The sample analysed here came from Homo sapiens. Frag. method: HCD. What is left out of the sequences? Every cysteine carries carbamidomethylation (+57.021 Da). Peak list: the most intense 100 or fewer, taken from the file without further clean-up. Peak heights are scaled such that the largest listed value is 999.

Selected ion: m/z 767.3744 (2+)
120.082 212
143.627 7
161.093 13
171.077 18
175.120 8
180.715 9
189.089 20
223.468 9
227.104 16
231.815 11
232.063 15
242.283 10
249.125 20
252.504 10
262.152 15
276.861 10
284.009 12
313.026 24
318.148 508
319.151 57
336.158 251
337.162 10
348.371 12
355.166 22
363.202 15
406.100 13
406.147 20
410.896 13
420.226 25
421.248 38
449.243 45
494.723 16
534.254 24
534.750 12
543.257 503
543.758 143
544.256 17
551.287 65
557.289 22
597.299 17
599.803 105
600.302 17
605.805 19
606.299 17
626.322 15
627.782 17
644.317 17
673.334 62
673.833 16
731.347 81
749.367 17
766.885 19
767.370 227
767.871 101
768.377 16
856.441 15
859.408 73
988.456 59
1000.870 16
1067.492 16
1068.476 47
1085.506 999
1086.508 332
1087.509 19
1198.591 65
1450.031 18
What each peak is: 120.082 imm. F, 161.093 a2, 171.077 b2-H2O, 175.120 y1, 189.089 b2, 227.104 int PE, 249.125 int TF, 262.152 y2, 318.148 b3-H2O, 319.151 b3-H2O+i, 336.158 b3, 337.162 b3+i, 355.166 int PEQ, 363.202 y3, 420.226 y4, 421.248 a4, 449.243 b4, 534.254 y10-H2O²⁺, 543.257 y10²⁺, 543.758 y10²⁺+i, 544.256 y10²⁺+2i, 557.289 y5, 599.803 y11²⁺, 600.302 y11²⁺+i, 644.317 y6, 673.334 y12²⁺, 673.833 y12²⁺+i, 731.347 y7, 767.370 parent²⁺, 767.871 parent²⁺+i, 768.377 parent²⁺+2i, 859.408 y8, 988.456 y9, 1067.492 y10-H2O, 1068.476 y10-NH3, 1085.506 y10, 1086.508 y10+i, 1087.509 y10+2i, 1198.591 y11
Leading candidate: STFLPEQSSHGTSR, probability 99%
Elemental formula: C64H100N20O24
Source protein: Glutamate receptor ionotropic, delta-1 (GRID1, Q9ULK0)
Order not shown by the fragments: S1-T2